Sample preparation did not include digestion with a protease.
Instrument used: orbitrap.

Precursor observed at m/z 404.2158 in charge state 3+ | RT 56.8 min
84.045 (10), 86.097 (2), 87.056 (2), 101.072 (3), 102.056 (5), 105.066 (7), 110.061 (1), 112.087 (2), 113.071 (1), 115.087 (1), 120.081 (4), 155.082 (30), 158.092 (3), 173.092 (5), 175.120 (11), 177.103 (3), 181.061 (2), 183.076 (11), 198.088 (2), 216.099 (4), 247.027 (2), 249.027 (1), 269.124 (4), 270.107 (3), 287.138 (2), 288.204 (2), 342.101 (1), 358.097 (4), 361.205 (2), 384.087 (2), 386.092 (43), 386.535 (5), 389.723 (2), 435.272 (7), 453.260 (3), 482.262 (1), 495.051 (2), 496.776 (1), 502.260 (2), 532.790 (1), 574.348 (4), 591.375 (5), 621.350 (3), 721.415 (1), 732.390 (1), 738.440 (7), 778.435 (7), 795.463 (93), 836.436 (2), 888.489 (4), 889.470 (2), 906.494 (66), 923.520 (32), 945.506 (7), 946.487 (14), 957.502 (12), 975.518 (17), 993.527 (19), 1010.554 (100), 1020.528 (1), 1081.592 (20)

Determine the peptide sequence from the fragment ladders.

Neutral mass 1209.626 Da (precursor m/z 404.2158, 3+).

y ladder, read from the C-terminal end, beginning with water plus a proton (19.018):
y1 175.120: +156.102 = R
y2 288.204: +113.084 = L/I
y3 435.272: +147.068 = F
y4 591.375: +156.103 = R
y5 738.440: +147.065 = F
y6 795.463: +57.023 = G
y7 923.520: +128.057 = Q
y8 1010.554: +87.034 = S
y9 1081.592: +71.038 = A
From the final y ion to the full peptide (MH+): 129.04 = E

The spectrum matches EASQGFRFLR, whose calculated mass is 1209.625 Da. Telling L from I takes more than these masses.

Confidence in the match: 0.99
Peak assignments: 175.120 -> y1, 288.204 -> y2, 435.272 -> y3, 591.375 -> y4, 738.440 -> y5, 795.463 -> y6, 923.520 -> y7, 1010.554 -> y8, 1081.592 -> y9, 361.205 -> y9(3+), 158.092 -> y1-17, 574.348 -> y4-17, 721.415 -> y5-17, 778.435 -> y6-17, 389.723 -> y6-17(2+), 906.494 -> y7-17, 993.527 -> y8-17, 496.776 -> y8-18(2+), 532.790 -> y9-17(2+), 183.076 -> b2-18, 270.107 -> b3-18, 102.056 -> a1, 173.092 -> a2, 198.088 -> internal SQ-18, 216.099 -> internal SQ, 84.045 -> imm(E-18), 86.097 -> imm(L/I), 101.072 -> imm(Q), 112.087 -> imm(R-17), 120.081 -> imm(F)